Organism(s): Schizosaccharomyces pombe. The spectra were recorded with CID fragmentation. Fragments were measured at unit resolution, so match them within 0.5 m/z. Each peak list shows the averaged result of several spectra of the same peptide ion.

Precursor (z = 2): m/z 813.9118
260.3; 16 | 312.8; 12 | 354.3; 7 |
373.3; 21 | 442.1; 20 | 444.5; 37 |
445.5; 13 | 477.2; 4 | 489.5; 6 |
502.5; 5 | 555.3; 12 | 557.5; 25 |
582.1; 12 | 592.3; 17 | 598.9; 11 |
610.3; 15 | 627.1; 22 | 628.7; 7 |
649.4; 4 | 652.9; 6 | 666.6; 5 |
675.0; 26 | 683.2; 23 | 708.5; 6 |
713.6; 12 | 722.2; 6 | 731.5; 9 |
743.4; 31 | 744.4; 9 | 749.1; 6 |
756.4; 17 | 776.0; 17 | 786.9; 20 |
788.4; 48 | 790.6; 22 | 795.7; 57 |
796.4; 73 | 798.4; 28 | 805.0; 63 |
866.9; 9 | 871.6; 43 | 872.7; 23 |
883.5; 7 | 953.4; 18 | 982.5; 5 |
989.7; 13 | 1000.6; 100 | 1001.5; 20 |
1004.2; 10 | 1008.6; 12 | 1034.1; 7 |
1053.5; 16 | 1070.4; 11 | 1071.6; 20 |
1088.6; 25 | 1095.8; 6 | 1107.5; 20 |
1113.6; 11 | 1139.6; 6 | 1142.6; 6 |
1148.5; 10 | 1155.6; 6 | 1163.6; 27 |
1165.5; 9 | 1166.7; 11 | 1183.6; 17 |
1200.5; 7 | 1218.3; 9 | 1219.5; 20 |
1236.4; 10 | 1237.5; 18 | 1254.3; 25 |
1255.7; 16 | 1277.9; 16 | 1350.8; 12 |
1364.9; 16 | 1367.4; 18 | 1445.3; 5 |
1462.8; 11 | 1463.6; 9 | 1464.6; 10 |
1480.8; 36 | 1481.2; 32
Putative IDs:
* FDSNYEQWLALIK - 0.99
Modified residues: none; Bond coverage: 11 of 12; Protein match: DNA mismatch repair protein msh6 (msh6, O74502)
Ions assigned: y2 260.3 | y3 373.3 | y4 444.5 | y5 557.5 | y6 743.4 | y7 871.6 | y8 1000.6 | y9 1163.6 | y10 1277.9 | y11 1364.9 | y11^2 683.2 | b5 627.1 | b6 756.4 | b8 1070.4 | b9 1183.6 | b12 1480.8 | y8-18 982.5 | b5-17 610.3 | b8-17 1053.5 | b9-18 1165.5 | b10-18 1236.4 | b10-17 1237.5 | a9 1155.6 | b12-18 or y12-17 1462.8 | precursor-18^2 805.0 | y4 M+1 445.5 | y6 M+1 744.4 | y7 M+1 872.7 | y8 M+1 1001.5